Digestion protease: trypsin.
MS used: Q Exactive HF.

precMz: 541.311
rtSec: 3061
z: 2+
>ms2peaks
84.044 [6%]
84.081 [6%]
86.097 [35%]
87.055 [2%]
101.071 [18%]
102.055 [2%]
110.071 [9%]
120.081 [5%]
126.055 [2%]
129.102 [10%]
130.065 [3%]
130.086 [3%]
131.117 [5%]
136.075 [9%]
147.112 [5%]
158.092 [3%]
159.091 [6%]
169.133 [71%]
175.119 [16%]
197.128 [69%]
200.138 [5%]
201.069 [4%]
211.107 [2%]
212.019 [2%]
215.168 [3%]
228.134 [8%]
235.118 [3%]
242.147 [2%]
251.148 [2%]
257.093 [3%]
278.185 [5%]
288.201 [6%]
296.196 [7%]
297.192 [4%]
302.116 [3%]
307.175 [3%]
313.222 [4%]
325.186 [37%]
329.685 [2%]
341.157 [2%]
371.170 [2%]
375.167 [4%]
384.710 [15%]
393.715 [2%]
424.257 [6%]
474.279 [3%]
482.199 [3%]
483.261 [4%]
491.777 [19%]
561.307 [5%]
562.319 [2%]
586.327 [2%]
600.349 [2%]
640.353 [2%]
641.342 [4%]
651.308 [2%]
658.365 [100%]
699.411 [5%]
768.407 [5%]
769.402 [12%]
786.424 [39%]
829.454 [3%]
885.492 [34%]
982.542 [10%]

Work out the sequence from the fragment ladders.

With m/z 541.311 and charge 2+, the precursor has a neutral mass of 1080.607 Da.

y series (read from the C-terminus; start 19.018, water plus a proton):
y1 175.119: +156.101 = R
y2 288.201: +113.082 = L/I
y3 474.279: +186.078 = W
y4 561.307: +87.028 = S
y5 658.365: +97.058 = P
y6 786.424: +128.059 = Q
y7 885.492: +99.068 = V
y8 982.542: +97.050 = P
Intact peptide (MH+) less the final y ion: 99.07 = V

We read the b series from the N-terminus, starting from a proton (1.007):
b2 197.128: +196.121 = maybe P + V; order not shown
b3 296.196: +99.068 = V
b4 424.257: +128.061 = Q

This spectrum was matched to VPVQPSWLR, which has a computed mass of 1080.608 Da. Telling L from I takes more than these masses.

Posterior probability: 99%
Peak annotations: 175.12 -> y1, 288.20 -> y2, 474.28 -> y3, 561.31 -> y4, 658.37 -> y5, 329.69 -> y5(2+), 786.42 -> y6, 393.72 -> y6(2+), 885.49 -> y7, 982.54 -> y8, 491.78 -> y8(2+), 197.13 -> b2, 296.20 -> b3, 424.26 -> b4, 158.09 -> y1-NH3, 640.35 -> y5-H2O, 641.34 -> y5-NH3, 768.41 -> y6-H2O, 769.40 -> y6-NH3, 384.71 -> y6-H2O(2+), 483.26 -> y8-NH3(2+), 278.19 -> b3-H2O, 169.13 -> a2, 200.14 -> VQ-CO internal, 228.13 -> VQ internal, 325.19 -> PVQ internal, 371.17 -> PSW internal, 84.04 -> immonium Q-NH3, 86.10 -> immonium L/I, 101.07 -> immonium Q, 159.09 -> immonium W